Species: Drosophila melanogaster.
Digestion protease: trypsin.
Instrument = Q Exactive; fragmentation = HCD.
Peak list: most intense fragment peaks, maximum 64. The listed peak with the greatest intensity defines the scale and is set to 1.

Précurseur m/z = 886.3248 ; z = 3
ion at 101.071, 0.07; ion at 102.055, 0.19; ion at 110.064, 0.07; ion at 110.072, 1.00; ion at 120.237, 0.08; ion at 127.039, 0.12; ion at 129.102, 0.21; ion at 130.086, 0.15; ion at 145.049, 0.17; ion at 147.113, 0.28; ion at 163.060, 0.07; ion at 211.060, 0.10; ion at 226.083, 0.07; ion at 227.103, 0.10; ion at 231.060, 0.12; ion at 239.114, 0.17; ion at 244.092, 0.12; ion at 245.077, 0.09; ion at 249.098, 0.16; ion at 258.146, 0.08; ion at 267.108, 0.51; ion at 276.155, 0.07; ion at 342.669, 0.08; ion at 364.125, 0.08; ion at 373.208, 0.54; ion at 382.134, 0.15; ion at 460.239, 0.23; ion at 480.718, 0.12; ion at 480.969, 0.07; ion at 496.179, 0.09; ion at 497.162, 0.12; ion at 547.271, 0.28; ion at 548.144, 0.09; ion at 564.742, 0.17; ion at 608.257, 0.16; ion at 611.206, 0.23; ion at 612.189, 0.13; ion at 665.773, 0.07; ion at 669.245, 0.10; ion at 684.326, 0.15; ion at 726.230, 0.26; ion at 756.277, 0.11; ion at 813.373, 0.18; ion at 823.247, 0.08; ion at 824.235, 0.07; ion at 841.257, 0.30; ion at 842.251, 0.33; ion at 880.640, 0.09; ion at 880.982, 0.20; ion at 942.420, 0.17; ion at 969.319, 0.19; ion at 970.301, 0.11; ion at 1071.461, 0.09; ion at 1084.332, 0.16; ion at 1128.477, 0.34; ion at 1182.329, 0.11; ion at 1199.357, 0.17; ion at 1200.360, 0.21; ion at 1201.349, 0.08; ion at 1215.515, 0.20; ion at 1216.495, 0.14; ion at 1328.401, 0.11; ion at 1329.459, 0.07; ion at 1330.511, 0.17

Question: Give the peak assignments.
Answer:
- 147.11: y1+ +K
- 276.16: y2+ +E
- 373.21: y3+ +P
- 460.24: y4+ +S
- 547.27: y5+ +S
- 684.33: y6+ +H
- 342.67: y6++
- 813.37: y7+ +E
- 942.42: y8+ +E
- 1071.46: y9+ +E
- 1128.48: y10+ +G
- 564.74: y10++
- 1215.52: y11+ +S
- 608.26: y11++
- 267.11: b2+ +HE
- 382.13: b3+ +D
- 496.18: b4+ +N
- 611.21: b5+ +D
- 726.23: b6+ +D
- 841.26: b7+ +D
- 969.32: b8+ +Q
- 1084.33: b9+ +D
- 1199.36: b10+ +D
- 1328.40: b11+ +E
- 129.10: y1-H2O+
- 130.09: y1-NH3+
- 258.15: y2-H2O+
- 249.10: b2-H2O+
- 364.13: b3-H2O+
- 823.25: b7-H2O+
- 824.24: b7-NH3+
- 1182.33: b10-NH3+
- 239.11: a2+
- 880.64: precursor-NH3+++
- 227.10: internal-PE
- 231.06: internal-DD
- 244.09: internal-DQ
- 245.08: internal-ED
- 101.07: immonium Q
- 102.06: immonium E
- 110.07: immonium H
- 880.98: precursor-NH3+++ iso1
- 1200.36: b10+ iso1

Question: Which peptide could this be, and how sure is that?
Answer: HEDNDDDQDDENSGEEEHSSPEK
Match confidence: 0.99
Other contenders: n/a

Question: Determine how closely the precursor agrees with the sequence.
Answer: Using the theoretical m/z of 886.3257, one obtains an error of -1.0 ppm.

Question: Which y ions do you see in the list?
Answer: y1, y2, y3, y4, y5, y6, y7, y8, y9, y10 and y11.

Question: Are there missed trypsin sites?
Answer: The peptide contains none.

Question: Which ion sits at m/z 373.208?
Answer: At m/z 373.208 the ion is y3+, which denotes the last 3 residues (PEK), charge 1+.